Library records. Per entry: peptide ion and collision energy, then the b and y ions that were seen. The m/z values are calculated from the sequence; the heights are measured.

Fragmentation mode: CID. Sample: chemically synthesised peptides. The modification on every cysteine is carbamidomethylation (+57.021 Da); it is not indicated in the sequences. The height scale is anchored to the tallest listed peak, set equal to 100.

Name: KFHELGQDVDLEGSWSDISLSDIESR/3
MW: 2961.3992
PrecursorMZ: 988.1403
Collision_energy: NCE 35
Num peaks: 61
310.156 1 y5 2+
328.182 1 b5 2+
391.194 6 y3
410.214 2 y7 2+
413.230 2 b3
478.235 1 b8 2+
504.278 11 y4
510.272 2 y9 2+
527.769 2 b9 2+
542.272 7 b4
585.283 7 b10 2+
611.302 3 y11 2+
619.305 18 y5
641.825 5 b11 2+
655.356 14 b5
704.341 6 y12 2+
706.337 77 y6
706.346 77 b12 2+
712.378 6 b6
734.857 9 b13 2+
776.368 5 y14 2+
778.373 26 b14 2+
819.421 31 y7
840.436 23 b7
871.413 48 b15 2+
897.431 10 y16 2+
906.453 100 y8
914.929 57 b16 2+
955.463 17 b8
972.442 60 b17 2+
1004.479 4 y18 2+
1019.537 28 y9
1028.984 79 b18 2+
1054.532 10 b9
1061.992 4 y19 2+
1072.500 37 b19 2+
1126.022 5 y20 2+
1129.042 15 b20 2+
1134.564 25 y10
1154.532 6 y21 2+
1169.559 9 b10
1172.558 26 b21 2+
1221.596 46 y11
1230.072 10 b22 2+
1275.596 6 y23 2+
1282.643 8 b11
1286.614 27 b23 2+
1344.125 6 y24 2+
1351.135 6 b24 2+
1394.651 5 b25 2+
1407.675 12 y12
1411.685 8 b12
1417.659 5 y25 2+
1468.707 5 b13
1494.707 5 y13
1551.729 10 y14
1555.739 4 b14
1680.771 2 y15
1741.818 1 b15
1793.855 1 y16
1908.882 1 y17

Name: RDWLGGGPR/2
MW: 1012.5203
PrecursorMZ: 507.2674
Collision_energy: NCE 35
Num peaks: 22
175.119 9 y1
222.122 1 y5 2+
272.135 34 b2
272.172 34 y2
286.153 1 b4 2+
329.193 3 y3
343.174 1 b6 2+
371.685 1 b7 2+
371.703 1 y7 2+
386.215 4 y4
420.212 1 b8 2+
429.217 1 y8 2+
443.236 18 y5
458.215 8 b3
556.320 13 y6
571.299 20 b4
628.320 11 b5
685.342 14 b6
742.363 100 b7
742.399 100 y7
839.416 13 b8
857.426 32 y8

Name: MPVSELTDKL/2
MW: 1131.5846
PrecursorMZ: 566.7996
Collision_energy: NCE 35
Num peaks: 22
229.101 4 b2
260.197 6 y2
295.181 1 y5 2+
328.169 29 b3
359.703 1 y6 2+
375.224 4 y3
403.219 1 y7 2+
415.201 3 b4
452.753 4 y8 2+
476.271 10 y4
501.252 100 b9 2+
501.279 100 y9 2+
544.244 13 b5
589.356 11 y5
657.328 10 b6
718.398 9 y6
758.375 6 b7
805.430 48 y7
873.402 22 b8
904.499 26 y8
1001.497 42 b9
1001.551 42 y9

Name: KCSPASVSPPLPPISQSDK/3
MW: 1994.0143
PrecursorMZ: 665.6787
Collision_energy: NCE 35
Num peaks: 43
237.112 1 b4 2+
239.119 1 y4 2+
262.140 1 y2
282.635 1 y5 2+
289.133 1 b2
339.177 1 y6 2+
349.172 1 y3
365.681 1 b7 2+
376.165 1 b3
409.197 5 b8 2+
436.230 20 y8 2+
457.724 4 b9 2+
477.230 1 y4
506.250 1 b10 2+
541.298 1 y10 2+
544.255 1 b5
562.792 13 b11 2+
564.262 4 y5
589.824 100 y11 2+
611.318 2 b12 2+
631.287 2 b6
633.340 15 y12 2+
659.845 1 b13 2+
677.346 1 y6
716.387 2 b14 2+
726.391 1 y14 2+
730.355 8 b7
759.903 1 b15 2+
774.399 1 y7
817.387 38 b8
823.932 1 b16 2+
867.448 3 b17 2+
871.452 16 y8
914.440 1 b9
924.962 1 b18 2+
933.967 1 y18 2+
984.536 1 y9
1011.493 1 b10
1081.589 7 y10
1124.577 7 b11
1178.642 4 y11
1221.630 1 b12
1265.674 1 y12

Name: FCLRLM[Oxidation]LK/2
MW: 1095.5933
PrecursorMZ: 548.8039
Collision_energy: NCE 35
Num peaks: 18
260.197 7 y2
289.149 1 b4 2+
308.106 14 b2
338.712 1 y5 2+
395.254 2 y6 2+
407.232 4 y3
419.209 9 b6 2+
421.190 76 b3
475.270 20 y7 2+
475.751 20 b7 2+
520.316 100 y4
577.292 6 b4
676.417 6 y5
690.376 5 b5
789.502 17 y6
837.411 24 b6
949.532 4 y7
950.495 24 b7

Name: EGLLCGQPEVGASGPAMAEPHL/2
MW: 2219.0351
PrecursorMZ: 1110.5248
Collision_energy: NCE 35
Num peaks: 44
366.214 6 y3
413.239 1 b4
495.256 3 y4
540.761 1 y11 2+
566.293 6 y5
569.271 1 y12 2+
573.270 2 b5
630.292 1 b6
683.327 1 y14 2+
697.334 6 y6
731.853 2 y15 2+
758.350 13 b7
768.371 1 y7
795.883 1 y16 2+
824.393 1 y17 2+
855.403 1 b8
865.424 9 y8
904.409 8 y18 2+
922.445 18 y9
984.445 5 b9
1009.477 21 y10
1017.493 1 y20 2+
1044.978 1 b21 2+
1046.004 3 y21 2+
1080.514 7 y11
1083.514 17 b10
1137.536 45 y12
1140.535 2 b11
1211.573 7 b12
1236.604 12 y13
1298.604 5 b13
1355.626 3 b14
1365.647 2 y14
1452.679 1 b15
1462.699 100 y15
1523.716 3 b16
1590.758 1 y16
1647.780 11 y17
1654.756 5 b17
1725.793 5 b18
1807.810 3 y18
1854.836 9 b19
1920.894 1 y19
1951.889 1 b20

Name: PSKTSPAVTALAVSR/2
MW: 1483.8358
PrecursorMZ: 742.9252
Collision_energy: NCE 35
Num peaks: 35
262.151 2 y2
313.187 13 b3
335.182 1 b7 2+
359.216 3 y7 2+
361.219 2 y3
414.235 11 b4
432.257 8 y4
435.240 1 b9 2+
444.269 1 y9 2+
501.267 19 b5
527.301 2 b11 2+
536.311 2 y11 2+
545.341 3 y5
598.320 2 b6
612.353 3 b13 2+
616.378 17 y6
650.883 46 y13 2+
655.869 2 b14 2+
669.357 4 b7
694.399 22 y14 2+
717.425 19 y7
768.425 8 b8
816.494 6 y8
869.473 2 b9
887.531 5 y9
940.510 4 b10
984.584 100 y10
1053.594 7 b11
1071.616 55 y11
1124.631 3 b12
1172.663 42 y12
1223.699 5 b13
1300.758 1 y13
1310.731 2 b14
1387.790 1 y14